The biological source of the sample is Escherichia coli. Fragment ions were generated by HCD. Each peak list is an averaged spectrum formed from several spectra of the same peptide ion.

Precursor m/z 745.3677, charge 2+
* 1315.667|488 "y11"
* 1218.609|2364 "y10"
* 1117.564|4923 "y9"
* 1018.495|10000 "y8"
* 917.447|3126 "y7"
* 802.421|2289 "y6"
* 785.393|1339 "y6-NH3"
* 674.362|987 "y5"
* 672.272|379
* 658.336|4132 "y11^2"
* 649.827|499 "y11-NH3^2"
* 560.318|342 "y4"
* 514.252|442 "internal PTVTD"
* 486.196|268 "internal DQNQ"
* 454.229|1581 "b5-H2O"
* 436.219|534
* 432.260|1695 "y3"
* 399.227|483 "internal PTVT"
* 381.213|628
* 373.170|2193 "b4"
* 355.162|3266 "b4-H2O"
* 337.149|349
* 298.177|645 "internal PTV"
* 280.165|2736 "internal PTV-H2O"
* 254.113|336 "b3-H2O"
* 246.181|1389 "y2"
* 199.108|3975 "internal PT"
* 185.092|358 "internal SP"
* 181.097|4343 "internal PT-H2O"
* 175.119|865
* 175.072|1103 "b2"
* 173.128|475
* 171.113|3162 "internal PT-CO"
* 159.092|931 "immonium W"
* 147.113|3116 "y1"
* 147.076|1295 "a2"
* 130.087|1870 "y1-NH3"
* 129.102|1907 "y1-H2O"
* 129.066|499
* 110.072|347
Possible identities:
* SSPTVTDQNQWVK (near certain)
Modified residues: none
Theoretical neutral mass: 1488.7209 Da
Matched intensity: 94%
Bond coverage: 11 of 12
Residues whose order the peaks leave open: none